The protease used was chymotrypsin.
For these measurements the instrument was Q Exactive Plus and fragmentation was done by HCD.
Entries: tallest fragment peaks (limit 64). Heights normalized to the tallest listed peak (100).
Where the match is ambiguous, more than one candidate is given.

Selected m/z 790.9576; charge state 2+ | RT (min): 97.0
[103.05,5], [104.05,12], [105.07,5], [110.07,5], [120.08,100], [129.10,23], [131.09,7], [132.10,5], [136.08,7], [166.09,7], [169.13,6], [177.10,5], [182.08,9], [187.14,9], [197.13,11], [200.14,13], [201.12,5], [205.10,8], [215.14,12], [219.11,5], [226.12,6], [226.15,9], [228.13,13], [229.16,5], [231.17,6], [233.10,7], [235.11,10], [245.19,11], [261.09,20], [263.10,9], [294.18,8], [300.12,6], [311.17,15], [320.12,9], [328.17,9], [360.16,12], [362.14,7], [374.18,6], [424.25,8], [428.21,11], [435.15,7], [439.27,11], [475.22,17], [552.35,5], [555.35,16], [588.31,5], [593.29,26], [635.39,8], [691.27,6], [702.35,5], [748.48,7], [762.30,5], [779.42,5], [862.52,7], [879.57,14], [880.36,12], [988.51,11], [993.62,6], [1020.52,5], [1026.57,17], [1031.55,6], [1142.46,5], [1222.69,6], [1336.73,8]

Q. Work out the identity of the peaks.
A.
mz,ion
104.05,imm. M
132.10,y1
187.14,a2
197.13,b2-H2O
215.14,b2
245.19,y2
311.17,PVN internal
328.17,b3-H2O
362.14,TME internal
374.18,MEI internal
424.25,PVNL internal
439.27,NPKV internal
475.22,b4
555.35,y5
588.31,b5
635.39,PKVPVN internal
702.35,b6
879.57,y8
993.62,y9
1026.57,b9
1222.69,b11
1336.73,b12

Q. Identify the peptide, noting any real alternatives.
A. LTMEINPKVPVNLL, 99%

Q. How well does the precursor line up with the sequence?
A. Expected m/z 790.9577; deviation -0.1 ppm.